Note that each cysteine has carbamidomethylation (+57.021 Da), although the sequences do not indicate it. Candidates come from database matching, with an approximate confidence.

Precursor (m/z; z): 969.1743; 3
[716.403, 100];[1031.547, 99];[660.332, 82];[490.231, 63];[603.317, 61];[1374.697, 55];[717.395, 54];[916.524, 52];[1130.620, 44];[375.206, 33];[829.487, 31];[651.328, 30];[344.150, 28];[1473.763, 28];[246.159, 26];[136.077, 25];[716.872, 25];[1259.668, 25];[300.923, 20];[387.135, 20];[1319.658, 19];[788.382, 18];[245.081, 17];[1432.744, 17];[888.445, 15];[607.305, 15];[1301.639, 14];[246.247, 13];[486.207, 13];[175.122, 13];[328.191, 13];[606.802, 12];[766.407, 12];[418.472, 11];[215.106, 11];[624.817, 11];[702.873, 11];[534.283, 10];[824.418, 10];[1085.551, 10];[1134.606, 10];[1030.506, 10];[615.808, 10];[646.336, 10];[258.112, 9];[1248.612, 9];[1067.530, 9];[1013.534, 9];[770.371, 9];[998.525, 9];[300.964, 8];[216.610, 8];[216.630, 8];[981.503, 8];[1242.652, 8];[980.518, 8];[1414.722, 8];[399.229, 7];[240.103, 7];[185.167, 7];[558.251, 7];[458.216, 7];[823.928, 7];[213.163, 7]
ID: EQM(ox)VQRPLSYAIVDEVDSILIDEAR, probability 0.99
Modified residues: oxidation on M3 | Chemical formula: C125H205N33O44S | Monoisotopic mass: 2904.4539 Da | Error: +16.2 ppm | Intensity explained: 85% | Backbone bonds with an ion: 19 of 24 | Protein: Protein translocase subunit SecA (secA, A0A2R7ZY25) | Protein positions: 194-218 | Protein's organism: Carnobacterium divergens | Neutral mass: 2904.501 Da | Order not fixed by the main ion series: E1-Q2, M3-R6, P7-L8
Annotated peaks:
175.122,y_1+ +R
246.159,y_2+ +A
375.206,y_3+ +E
490.231,y_4+ +D
603.317,y_5+ +I
716.403,y_6+ +L
829.487,y_7+ +I
916.524,y_8+ +S
1031.547,y_9+ +D
1130.620,y_10+ +V
1259.668,y_11+ +E
1374.697,y_12+ +D
1473.763,y_13+ +V
258.112,b_2+ +EQ
788.382,b_6+
998.525,b_8+ +PL
1085.551,b_9+ +S
1248.612,b_10+ +Y
624.817,b_10++
1319.658,b_11+ +A
660.332,b_11++
1432.744,b_12+ +I
716.872,b_12++
766.407,b_13++ +V
823.928,b_14++ +D
888.445,b_15++ +E
1013.534,y_9-H2O+
1242.652,y_22-NH3++
240.103,b_2-H2O+
387.135,b_3-H2O+
486.207,b_4-H2O+
770.371,b_6-H2O+
980.518,b_8-H2O+
981.503,b_8-NH3+
1067.530,b_9-H2O+
534.283,b_9-H2O++
615.808,b_10-H2O++
1301.639,b_11-H2O+
651.328,b_11-H2O++
1414.722,b_12-H2O+
1030.506,b_18-NH3++
185.167,int IV-CO
213.163,int IV
215.106,int VD
245.081,int DE
328.191,int IVD
344.150,int VDE
399.229,int AIVD
136.077,Imm-Y

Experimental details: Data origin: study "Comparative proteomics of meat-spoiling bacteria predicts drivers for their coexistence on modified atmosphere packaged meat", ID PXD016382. Experimental condition: material: bacterial cells; medium: meat simulation medium; time: exponential growth phase. Cleaved with trypsin. Fragment spectra were generated by HCD and measured on Q Exactive HF-X.